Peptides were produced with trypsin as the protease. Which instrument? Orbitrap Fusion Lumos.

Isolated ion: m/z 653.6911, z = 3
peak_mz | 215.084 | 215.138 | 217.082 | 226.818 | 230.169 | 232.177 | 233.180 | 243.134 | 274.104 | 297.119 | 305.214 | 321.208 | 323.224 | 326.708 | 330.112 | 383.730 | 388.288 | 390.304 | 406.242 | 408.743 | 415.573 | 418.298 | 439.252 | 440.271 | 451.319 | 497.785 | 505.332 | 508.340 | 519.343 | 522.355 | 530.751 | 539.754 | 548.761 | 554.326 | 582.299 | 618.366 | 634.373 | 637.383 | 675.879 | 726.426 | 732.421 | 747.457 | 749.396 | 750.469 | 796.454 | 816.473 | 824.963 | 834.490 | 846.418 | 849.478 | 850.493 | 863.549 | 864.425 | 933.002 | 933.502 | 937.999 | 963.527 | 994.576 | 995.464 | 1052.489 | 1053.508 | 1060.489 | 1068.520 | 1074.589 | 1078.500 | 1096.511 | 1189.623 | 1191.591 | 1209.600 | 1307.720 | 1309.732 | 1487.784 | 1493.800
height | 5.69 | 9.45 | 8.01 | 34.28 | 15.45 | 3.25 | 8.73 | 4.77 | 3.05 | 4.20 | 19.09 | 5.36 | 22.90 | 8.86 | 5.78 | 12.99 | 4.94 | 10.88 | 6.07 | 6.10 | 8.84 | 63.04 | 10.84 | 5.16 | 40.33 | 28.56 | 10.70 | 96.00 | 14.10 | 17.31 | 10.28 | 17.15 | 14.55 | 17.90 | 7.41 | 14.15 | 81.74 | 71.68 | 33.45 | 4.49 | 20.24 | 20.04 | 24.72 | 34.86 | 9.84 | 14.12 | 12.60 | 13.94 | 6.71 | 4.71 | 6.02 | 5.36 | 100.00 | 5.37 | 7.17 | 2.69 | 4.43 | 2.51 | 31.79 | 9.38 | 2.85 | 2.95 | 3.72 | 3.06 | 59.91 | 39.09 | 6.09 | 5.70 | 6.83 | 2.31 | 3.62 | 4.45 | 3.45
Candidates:
1. [TMTpro]-LTDDDMTIIEGK[TMTpro] (99%)
Chemical formula: C72[13C]14H145N15[15N]4O29S
Theoretical neutral mass: 1958.0527 Da
Mass error: -0.6 ppm
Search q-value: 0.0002
Measured neutral mass: 1958.051 Da
Ions assigned: 451.319 (y1), 508.340 (y2), 637.383 (y3), 750.469 (y4), 863.549 (y5), 418.298 (b1), 519.343 (b2), 634.373 (b3), 749.396 (b4), 864.425 (b5), 995.464 (b6), 1096.511 (b7), 1209.600 (b8), 846.418 (b5-H2O), 1078.500 (b7-H2O), 1191.591 (b8-H2O), 390.304 (a1), 1068.520 (a7), 215.138 (int TI), 217.082 (int TD), 243.134 (int IE), 305.214 (cleaved tag)